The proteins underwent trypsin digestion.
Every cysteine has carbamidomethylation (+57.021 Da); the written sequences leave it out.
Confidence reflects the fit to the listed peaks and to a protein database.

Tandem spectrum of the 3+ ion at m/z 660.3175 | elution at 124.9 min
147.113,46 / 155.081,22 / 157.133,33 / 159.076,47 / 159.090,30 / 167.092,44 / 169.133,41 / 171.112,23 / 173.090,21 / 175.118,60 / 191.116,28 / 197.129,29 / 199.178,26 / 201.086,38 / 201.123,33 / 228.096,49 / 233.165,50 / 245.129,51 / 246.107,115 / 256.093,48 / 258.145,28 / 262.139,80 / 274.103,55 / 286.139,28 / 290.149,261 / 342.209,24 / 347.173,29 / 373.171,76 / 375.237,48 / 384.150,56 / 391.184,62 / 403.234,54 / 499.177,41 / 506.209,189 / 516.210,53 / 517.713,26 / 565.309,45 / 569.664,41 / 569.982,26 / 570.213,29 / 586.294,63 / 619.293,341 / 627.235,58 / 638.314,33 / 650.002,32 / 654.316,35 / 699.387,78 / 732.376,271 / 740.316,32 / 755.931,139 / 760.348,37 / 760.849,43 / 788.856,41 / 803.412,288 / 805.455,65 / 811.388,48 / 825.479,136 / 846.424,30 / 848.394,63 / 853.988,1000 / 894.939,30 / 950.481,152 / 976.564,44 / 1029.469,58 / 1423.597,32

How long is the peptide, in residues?
Length: 18 residues.

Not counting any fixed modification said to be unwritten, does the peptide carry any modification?
No, none.

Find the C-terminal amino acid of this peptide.
That is lysine (K).

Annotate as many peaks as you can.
{"147.113": "y1 +K", "262.139": "y2 +D", "391.184": "y3 +E", "506.209": "y4 +D", "619.293": "y5 +L", "732.376": "y6 +I", "803.412": "y7 +A", "950.481": "y8 +F", "760.348": "y13++", "788.856": "y14++ +G", "290.149": "b3 +AAF", "403.234": "b4 +I", "1029.469": "b10", "373.171": "y3-H2O", "375.237": "a4", "654.316": "precursor-H2O+++", "347.173": "internal QFA", "384.150": "internal GPND", "570.213": "internal PNDDQ", "760.849": "y13++ isotope"}

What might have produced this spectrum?
1) AAFIGPNDDQFAILDEDK 99%

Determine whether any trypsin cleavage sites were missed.
It has none.